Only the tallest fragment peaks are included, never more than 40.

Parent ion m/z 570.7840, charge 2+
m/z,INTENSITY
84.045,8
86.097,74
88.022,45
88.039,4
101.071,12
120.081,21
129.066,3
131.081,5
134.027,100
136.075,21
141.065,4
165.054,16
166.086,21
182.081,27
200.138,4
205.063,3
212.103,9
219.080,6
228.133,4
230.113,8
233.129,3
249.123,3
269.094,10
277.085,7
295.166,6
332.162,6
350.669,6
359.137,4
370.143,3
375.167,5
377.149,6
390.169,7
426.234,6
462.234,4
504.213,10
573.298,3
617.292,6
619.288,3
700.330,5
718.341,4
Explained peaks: immonium E-H2O at 84.045 | immonium L/I at 86.097 | immonium Q at 101.071 | immonium Y at 136.075 | y1 at 182.081 | a2 at 200.138 | b2 at 228.133 | y2 at 295.166 | b3 at 375.167 | internal LM[Oxidation]E at 390.169 | b4 at 504.213 | b5 at 617.292 | b6-H2O at 700.330 | b6 at 718.341
Candidate: NLM[Oxidation]ELTQIY (99%)
Mods: oxidation on M3 | Calculated mass: 1139.5533 Da | Precursor mass error: +0.2 ppm | Intensity explained: 38% | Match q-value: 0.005 | Protein: Apolipoprotein L3 (APOL3, O95236) | Protein positions: 385-393 | Organism: Homo sapiens

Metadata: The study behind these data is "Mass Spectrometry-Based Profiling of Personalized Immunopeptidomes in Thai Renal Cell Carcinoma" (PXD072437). Material from Homo sapiens was analysed. Note that the peptides were measured with no protease digestion. Tandem mass spectra were obtained on Q Exactive HF.